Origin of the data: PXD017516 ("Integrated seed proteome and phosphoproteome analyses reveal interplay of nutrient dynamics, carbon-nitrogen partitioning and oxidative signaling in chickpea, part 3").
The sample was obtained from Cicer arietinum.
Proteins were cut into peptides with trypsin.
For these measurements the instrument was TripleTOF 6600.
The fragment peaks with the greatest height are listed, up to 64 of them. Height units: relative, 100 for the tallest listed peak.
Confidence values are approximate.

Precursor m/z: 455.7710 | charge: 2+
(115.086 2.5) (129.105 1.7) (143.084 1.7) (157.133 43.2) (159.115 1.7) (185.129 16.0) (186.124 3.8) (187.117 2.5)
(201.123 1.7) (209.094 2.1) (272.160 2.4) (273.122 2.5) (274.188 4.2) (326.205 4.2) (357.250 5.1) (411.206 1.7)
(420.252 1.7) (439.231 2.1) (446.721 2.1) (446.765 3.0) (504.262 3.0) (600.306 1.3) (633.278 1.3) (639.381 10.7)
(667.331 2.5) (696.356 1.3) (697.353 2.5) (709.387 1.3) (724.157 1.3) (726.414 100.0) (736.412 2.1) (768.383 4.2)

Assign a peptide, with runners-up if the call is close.
AISGQPPLK (fairly high)

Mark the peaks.
157.133 is a2, 185.129 is b2, 201.123 is internal IS, 272.160 is b3, 357.250 is y3, 420.252 is y8^2, 439.231 is b5-H2O, 446.765 is p-H2O^2, 639.381 is y6, 709.387 is y7-NH3, 726.414 is y7

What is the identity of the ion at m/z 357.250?
m/z: 357.250 | Ion: y3 | Description: the last 3 residues (PLK), charge 1+

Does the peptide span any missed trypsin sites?
Missed sites: 0.

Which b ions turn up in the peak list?
b2 and b3.

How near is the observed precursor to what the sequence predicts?
Expected m/z 455.7715; deviation -1.0 ppm.